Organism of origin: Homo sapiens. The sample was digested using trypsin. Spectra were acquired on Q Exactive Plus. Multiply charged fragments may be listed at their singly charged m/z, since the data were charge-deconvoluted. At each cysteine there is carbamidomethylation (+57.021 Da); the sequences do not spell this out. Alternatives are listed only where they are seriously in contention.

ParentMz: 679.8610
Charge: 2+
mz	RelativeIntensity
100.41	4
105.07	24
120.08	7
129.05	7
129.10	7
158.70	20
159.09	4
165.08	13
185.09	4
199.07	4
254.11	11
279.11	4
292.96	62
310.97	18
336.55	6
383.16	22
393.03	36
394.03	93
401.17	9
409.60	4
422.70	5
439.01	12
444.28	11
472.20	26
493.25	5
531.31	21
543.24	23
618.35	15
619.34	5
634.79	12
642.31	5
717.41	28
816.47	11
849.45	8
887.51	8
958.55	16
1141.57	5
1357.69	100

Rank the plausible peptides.
#1 (+42.01)-AASEAAVVSSPSLK, confident

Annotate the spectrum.
y4	444.28
y5	531.31
y6	618.35
y7	717.41
y8	816.47
y9	887.51
y10	958.55
b2	185.09
b4	401.17
b5	472.20
b6	543.24
b7	642.31
y1-H2O	129.10
b3-H2O	254.11
b4-H2O	383.16

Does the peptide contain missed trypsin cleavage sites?
No site was missed.

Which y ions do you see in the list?
y4, y5, y6, y7, y8, y9 and y10.